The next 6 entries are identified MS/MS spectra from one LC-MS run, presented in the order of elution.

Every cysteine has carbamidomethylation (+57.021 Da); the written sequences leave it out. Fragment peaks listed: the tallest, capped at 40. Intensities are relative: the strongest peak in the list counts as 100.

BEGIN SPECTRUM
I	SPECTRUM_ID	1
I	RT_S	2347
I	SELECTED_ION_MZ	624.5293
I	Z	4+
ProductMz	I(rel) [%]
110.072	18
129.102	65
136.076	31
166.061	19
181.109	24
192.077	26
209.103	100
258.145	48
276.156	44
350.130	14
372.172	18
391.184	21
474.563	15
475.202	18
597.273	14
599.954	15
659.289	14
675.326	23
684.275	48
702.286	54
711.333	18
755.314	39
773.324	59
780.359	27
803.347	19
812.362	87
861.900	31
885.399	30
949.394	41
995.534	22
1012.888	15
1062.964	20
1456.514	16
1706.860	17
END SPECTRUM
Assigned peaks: 276.16 -> y2; 391.18 -> y3; 949.39 -> y8; 475.20 -> y8++; 711.33 -> y12++; 474.56 -> y12+++; 812.36 -> y14++; 861.90 -> y15++; 209.10 -> b2; 372.17 -> b3; 702.29 -> b7; 773.32 -> b8; 129.10 -> y1-H2O; 258.15 -> y2-H2O; 885.40 -> y8-CH4SO; 684.28 -> b7-H2O; 755.31 -> b8-H2O; 181.11 -> a2; 110.07 -> immonium H; 136.08 -> immonium Y
Candidate sequences:
- AHYGDGTAVSDSKKEPEM[+15.9949]NADEK	high
Theoretical neutral mass: 2494.0918 Da | Precursor error: -1.5 ppm | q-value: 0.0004 | Protein: Cytochrome c oxidase assembly protein COX11, mitochondrial (COX11, P19516) | Taxon: Saccharomyces cerevisiae

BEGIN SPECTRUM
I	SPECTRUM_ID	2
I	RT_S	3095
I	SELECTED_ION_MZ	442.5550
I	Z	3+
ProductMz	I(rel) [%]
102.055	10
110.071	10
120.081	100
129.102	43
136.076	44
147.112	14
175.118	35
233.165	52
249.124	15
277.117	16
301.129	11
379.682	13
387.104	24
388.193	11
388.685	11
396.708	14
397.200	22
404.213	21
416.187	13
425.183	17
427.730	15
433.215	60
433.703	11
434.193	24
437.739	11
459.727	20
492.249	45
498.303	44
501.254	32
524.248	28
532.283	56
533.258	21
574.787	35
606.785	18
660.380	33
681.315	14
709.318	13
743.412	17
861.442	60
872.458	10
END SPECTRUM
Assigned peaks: 175.12 -> y1; 433.22 -> y4; 532.28 -> y5; 660.38 -> y6; 404.21 -> y7++; 533.26 -> y9++; 606.79 -> y10++; 416.19 -> y4-NH3; 743.41 -> y7-CH4SO; 872.46 -> y8-CH4SO; 459.73 -> y8-H2O++; 501.25 -> y9-CH4SO++; 524.25 -> y9-H2O++; 574.79 -> y10-CH4SO++; 388.69 -> b6-H2O++; 233.17 -> a2; 249.12 -> internal FE-CO; 277.12 -> internal FE; 102.06 -> immonium E; 120.08 -> immonium F
Candidate sequences:
- LFEEM[+15.9949]KVNSGR	very high
Theoretical neutral mass: 1324.6445 Da | Precursor error: -1.0 ppm | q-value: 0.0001 | Protein: Protein CBP3, mitochondrial (CBP3, P21560) | Taxon: Saccharomyces cerevisiae

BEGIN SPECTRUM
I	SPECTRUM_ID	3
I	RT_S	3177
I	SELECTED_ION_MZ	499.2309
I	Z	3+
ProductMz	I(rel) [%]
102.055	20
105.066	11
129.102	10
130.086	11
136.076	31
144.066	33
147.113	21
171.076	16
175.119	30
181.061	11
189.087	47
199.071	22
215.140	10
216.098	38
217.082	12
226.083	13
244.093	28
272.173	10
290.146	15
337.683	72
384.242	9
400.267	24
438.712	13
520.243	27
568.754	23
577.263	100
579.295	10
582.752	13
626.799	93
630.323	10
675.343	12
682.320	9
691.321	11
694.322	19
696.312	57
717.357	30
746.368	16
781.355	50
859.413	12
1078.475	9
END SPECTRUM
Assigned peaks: 175.12 -> y1; 290.15 -> y2; 337.68 -> y5++; 438.71 -> y7++; 520.24 -> y8++; 577.26 -> y9++; 626.80 -> y10++; 691.32 -> y11++; 244.09 -> b2; 568.75 -> y9-NH3++; 682.32 -> y11-H2O++; 226.08 -> b2-H2O; 216.10 -> a2; 102.06 -> immonium E; 136.08 -> immonium Y
Candidate sequences:
- NEVNYSDVREDR	very high
Theoretical neutral mass: 1494.6699 Da | Precursor error: +0.6 ppm | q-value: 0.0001 | Protein: Peroxisomal catalase A (CTA1, P15202) | Taxon: Saccharomyces cerevisiae

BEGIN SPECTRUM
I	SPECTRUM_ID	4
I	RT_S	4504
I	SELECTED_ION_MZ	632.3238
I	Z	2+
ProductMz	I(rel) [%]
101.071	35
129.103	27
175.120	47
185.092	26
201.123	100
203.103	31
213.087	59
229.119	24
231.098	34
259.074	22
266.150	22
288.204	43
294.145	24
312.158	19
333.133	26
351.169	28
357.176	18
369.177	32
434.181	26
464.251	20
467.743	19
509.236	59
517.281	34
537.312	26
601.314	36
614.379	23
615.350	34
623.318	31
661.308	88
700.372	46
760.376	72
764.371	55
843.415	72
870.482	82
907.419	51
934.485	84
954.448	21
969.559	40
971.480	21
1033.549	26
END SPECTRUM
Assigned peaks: 294.15 -> y2; 351.17 -> y3; 464.25 -> y4; 601.31 -> y5; 764.37 -> y6; 934.49 -> y8; 467.74 -> y8++; 1033.55 -> y9; 517.28 -> y9++; 231.10 -> b2; 129.10 -> y1-H2O; 537.31 -> y5-CH4SO; 700.37 -> y6-CH4SO; 870.48 -> y8-CH4SO; 213.09 -> b2-H2O; 312.16 -> b3-H2O; 369.18 -> b4-H2O; 203.10 -> a2; 623.32 -> prec-H2O++
Candidate sequences:
- ETVGLYHLGM[+15.9949]K	very high
Theoretical neutral mass: 1262.6329 Da | Precursor error: +0.1 ppm | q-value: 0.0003 | Protein: Uncharacterized mitochondrial membrane protein FMP10 (FMP10, P40098) | Taxon: Saccharomyces cerevisiae

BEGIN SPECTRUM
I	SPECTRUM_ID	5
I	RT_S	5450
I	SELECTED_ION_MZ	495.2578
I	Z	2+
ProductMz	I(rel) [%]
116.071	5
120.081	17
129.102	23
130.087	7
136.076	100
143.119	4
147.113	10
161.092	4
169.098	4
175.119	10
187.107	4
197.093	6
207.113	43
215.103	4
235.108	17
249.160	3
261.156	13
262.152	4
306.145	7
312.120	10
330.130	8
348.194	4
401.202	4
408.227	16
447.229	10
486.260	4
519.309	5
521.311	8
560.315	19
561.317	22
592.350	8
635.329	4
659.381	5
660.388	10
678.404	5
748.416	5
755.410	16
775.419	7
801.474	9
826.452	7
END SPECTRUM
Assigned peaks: 147.11 -> y1; 261.16 -> y2; 408.23 -> y3; 521.31 -> y4; 592.35 -> y5; 755.41 -> y6; 826.45 -> y7; 235.11 -> b2; 129.10 -> y1-H2O; 130.09 -> y1-NH3; 207.11 -> a2; 486.26 -> prec-H2O++; 306.15 -> internal AYA; 348.19 -> internal YAI; 120.08 -> immonium F; 136.08 -> immonium Y
Candidate sequences:
- YAYAIFNK	very high
Theoretical neutral mass: 988.5018 Da | Precursor error: -0.8 ppm | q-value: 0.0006 | Protein: Cardiolipin-specific deacylase 1, mitochondrial (CLD1, P53264) | Taxon: Saccharomyces cerevisiae

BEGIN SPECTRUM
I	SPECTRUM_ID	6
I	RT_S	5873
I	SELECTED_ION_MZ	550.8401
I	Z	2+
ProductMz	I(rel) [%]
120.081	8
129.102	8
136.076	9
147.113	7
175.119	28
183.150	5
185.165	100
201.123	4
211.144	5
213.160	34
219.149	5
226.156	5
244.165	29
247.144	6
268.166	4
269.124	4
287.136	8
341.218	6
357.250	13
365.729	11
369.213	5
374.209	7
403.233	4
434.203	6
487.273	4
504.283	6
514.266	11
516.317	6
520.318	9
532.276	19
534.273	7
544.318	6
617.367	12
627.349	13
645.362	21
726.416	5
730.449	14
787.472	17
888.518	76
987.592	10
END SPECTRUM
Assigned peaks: 147.11 -> y1; 244.17 -> y2; 357.25 -> y3; 520.32 -> y4; 730.45 -> y6; 365.73 -> y6++; 787.47 -> y7; 888.52 -> y8; 987.59 -> y9; 213.16 -> b2; 129.10 -> y1-H2O; 226.16 -> y2-H2O; 726.42 -> b7-H2O; 185.17 -> a2; 183.15 -> internal PL-CO; 201.12 -> internal VT; 211.14 -> internal PL; 268.17 -> internal GPL; 369.21 -> internal TGPL; 374.21 -> internal PLY; 136.08 -> immonium Y
Candidate sequences:
- IVTGPLYLPK	very high
Theoretical neutral mass: 1099.6641 Da | Precursor error: +1.4 ppm | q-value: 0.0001 | Protein: Mitochondrial nuclease (NUC1, P08466) | Taxon: Saccharomyces cerevisiae

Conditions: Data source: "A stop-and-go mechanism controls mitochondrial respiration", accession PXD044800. The sample derives from Saccharomyces cerevisiae. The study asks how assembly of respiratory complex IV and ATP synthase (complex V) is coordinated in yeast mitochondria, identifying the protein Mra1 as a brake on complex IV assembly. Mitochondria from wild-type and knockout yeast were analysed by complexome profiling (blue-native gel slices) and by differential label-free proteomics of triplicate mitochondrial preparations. Digestion was done with trypsin. Recorded on Orbitrap Exploris 480.